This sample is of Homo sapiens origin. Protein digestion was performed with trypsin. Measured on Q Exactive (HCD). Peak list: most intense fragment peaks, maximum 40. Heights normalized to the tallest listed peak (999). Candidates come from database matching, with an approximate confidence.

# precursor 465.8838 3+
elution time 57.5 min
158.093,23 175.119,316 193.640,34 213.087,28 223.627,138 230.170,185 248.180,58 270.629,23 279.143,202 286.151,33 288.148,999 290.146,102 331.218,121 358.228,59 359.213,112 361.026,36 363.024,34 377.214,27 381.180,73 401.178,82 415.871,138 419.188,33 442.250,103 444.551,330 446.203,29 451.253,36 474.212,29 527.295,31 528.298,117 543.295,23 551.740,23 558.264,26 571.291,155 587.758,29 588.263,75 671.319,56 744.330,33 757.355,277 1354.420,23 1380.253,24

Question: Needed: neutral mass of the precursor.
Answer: 1394.630 Da, which is the difference m/z − 1.00728 multiplied by 3.

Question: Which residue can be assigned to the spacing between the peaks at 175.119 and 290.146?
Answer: Subtraction gives 115.027, which matches the residue mass of aspartate (D) (115.027).

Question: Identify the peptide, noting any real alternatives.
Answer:
1) [TMT6plex]-EM[Oxidation]EADERDR (almost certain, 99%)

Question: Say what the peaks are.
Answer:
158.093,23 [y1-NH3] 175.119,316 [y1] 193.640,34 [unknown] 213.087,28 [unknown] 223.627,138 [y3++] 230.170,185 [whole tag] 248.180,58 [unknown] 270.629,23 [unknown] 279.143,202 [y4-H2O++] 286.151,33 [internal-ER] 288.148,999 [y4++] 290.146,102 [y2] 331.218,121 [a1] 358.228,59 [unknown] 359.213,112 [b1] 361.026,36 [unknown] 363.024,34 [unknown] 377.214,27 [unknown] 381.180,73 [y6++] 401.178,82 [internal-DER] 415.871,138 [unknown] 419.188,33 [unknown] 442.250,103 [b2-CH4SO] 444.551,330 [parent-CH4SO+++] 446.203,29 [unknown] 451.253,36 [unknown] 474.212,29 [unknown] 527.295,31 [unknown] 528.298,117 [unknown] 543.295,23 [unknown] 551.740,23 [unknown] 558.264,26 [y4-NH3] 571.291,155 [b3-CH4SO] 587.758,29 [unknown] 588.263,75 [unknown] 671.319,56 [unknown] 744.330,33 [y6-NH3] 757.355,277 [b5-CH4SO] 1354.420,23 [unknown] 1380.253,24 [unknown]